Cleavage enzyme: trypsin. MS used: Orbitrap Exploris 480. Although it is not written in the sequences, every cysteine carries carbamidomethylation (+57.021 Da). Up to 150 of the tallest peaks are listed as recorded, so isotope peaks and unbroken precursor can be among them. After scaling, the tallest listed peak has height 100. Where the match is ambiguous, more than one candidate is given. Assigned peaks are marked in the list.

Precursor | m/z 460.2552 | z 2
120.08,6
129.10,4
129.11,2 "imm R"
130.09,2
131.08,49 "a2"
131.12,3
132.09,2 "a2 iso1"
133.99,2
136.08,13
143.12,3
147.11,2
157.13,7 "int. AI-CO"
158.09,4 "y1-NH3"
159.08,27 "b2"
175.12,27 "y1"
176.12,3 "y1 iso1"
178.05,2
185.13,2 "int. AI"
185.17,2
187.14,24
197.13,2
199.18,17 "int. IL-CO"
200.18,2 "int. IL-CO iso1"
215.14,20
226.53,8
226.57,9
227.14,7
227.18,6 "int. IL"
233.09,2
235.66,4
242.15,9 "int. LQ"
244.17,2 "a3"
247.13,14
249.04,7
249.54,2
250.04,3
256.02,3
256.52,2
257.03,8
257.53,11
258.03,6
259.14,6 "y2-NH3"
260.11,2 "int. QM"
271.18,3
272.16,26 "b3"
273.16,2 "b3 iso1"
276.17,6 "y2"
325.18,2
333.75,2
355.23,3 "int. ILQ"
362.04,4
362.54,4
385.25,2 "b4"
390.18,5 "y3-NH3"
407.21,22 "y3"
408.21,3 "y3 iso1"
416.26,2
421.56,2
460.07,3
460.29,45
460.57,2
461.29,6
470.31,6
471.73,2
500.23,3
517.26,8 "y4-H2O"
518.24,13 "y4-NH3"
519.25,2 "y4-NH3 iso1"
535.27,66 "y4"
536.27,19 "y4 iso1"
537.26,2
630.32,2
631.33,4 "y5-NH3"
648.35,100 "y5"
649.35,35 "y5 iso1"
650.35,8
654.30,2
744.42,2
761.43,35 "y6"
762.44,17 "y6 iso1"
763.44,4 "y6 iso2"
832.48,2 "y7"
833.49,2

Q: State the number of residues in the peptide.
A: Residues: 8.

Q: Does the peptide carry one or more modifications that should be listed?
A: No reportable modification.

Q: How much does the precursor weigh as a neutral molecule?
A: Computed: 918.496 Da. Method: (m/z − 1.00728) × 2.

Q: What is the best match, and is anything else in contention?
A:
1) SAILQMTR, confident

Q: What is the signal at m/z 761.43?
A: Peak at m/z 761.43, assigned y6: the last 6 residues (ILQMTR), charge 1+.

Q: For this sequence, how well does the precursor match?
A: The error is +0.2 ppm, given a calculated m/z of 460.2551.

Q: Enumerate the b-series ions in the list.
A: b2, b3 and b4.